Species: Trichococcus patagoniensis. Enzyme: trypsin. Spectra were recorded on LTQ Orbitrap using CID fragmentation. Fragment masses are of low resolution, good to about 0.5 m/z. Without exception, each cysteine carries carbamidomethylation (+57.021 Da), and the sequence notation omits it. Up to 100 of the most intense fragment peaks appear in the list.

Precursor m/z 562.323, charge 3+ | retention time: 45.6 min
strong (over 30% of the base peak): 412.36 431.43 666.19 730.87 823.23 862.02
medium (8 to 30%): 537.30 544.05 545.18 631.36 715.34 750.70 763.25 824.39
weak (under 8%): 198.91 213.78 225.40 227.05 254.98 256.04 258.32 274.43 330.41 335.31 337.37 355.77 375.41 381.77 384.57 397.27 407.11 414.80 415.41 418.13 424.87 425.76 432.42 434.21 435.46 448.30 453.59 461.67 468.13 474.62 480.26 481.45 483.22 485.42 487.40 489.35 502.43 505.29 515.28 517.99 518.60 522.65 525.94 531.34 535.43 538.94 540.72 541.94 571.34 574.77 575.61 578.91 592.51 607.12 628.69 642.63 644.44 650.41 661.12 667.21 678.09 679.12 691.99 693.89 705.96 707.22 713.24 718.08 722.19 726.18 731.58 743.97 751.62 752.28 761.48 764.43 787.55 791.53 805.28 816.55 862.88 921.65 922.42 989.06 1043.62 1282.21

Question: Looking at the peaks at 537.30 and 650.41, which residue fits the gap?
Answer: A gap of 113.11 fits leucine or isoleucine (L/I), residue mass 113.08.

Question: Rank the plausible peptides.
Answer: ALAPALLLVPGM[Oxidation]SLM[Oxidation]R, 0.99

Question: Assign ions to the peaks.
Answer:
mz,ion
256.04,b3
412.36,y7(2+)
418.13,y3-NH3
431.43,b9(2+)
461.67,y8(2+)
537.30,b6
574.77,y10(2+)
631.36,y11(2+)
650.41,b7
715.34,y13(2+)
750.70,y14(2+)
763.25,b8
764.43,b8 13C
823.23,y7
824.39,y7 13C
922.42,y8

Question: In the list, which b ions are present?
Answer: b3, b6, b7, b8 and b9.